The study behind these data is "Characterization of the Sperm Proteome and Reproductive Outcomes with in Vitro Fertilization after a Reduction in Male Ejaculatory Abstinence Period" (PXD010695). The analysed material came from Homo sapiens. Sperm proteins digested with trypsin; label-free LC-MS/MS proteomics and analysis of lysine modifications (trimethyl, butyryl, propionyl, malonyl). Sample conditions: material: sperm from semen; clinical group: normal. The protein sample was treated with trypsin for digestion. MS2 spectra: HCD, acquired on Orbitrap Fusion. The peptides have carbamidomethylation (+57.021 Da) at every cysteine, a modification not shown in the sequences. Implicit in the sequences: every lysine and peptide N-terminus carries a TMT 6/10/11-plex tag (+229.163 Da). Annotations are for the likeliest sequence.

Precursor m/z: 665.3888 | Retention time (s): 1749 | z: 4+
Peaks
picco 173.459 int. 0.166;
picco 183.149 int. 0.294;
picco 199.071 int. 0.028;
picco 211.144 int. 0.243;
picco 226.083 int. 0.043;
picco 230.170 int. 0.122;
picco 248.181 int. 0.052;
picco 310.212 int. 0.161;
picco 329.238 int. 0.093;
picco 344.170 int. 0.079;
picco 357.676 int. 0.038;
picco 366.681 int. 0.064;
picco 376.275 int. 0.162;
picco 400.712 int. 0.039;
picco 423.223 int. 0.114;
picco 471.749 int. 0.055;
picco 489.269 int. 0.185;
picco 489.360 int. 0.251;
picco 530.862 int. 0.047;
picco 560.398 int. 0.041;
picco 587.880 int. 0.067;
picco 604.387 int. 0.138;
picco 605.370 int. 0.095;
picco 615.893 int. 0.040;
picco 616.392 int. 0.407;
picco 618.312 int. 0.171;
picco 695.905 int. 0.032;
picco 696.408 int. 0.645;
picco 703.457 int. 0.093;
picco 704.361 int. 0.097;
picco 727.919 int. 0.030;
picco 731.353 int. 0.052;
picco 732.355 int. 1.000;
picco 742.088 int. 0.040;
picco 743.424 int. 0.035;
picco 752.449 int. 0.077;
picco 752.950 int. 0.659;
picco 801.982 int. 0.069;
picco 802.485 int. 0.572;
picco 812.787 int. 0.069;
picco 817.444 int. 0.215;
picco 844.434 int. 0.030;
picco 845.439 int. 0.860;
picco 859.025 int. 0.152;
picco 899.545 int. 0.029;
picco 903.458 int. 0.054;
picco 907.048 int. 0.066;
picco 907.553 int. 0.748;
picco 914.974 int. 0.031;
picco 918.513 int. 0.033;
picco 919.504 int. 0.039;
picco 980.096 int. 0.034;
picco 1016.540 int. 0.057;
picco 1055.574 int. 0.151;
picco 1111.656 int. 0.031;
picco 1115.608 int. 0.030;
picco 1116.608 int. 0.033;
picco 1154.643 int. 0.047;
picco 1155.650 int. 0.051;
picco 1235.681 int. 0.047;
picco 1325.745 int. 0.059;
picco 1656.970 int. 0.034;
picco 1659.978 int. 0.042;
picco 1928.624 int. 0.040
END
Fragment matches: 732.355: b4, 845.439: b5, 907.553: y12++, 752.950: y9++, 696.408: y8++, 802.485: y10++, 616.392: y7++, 183.149: internal-IP-CO, 489.360: y2, 211.144: internal-IP, 817.444: a5, 489.269: b2, 618.312: b3, 376.275: y1, 310.212: internal-PIV, 859.025: y11++, 1055.574: b7, 604.387: y3, 230.170: tag ion, 704.361: a4, 605.370: y12+++, 329.238: b1, 703.457: y4, 587.880: y6++, 1155.650: b8 13C, 530.862: y5++, 1154.643: b8
Top hit: VCENIPIVLCGNKVDIK 0.99
PTMs: only the fixed ones; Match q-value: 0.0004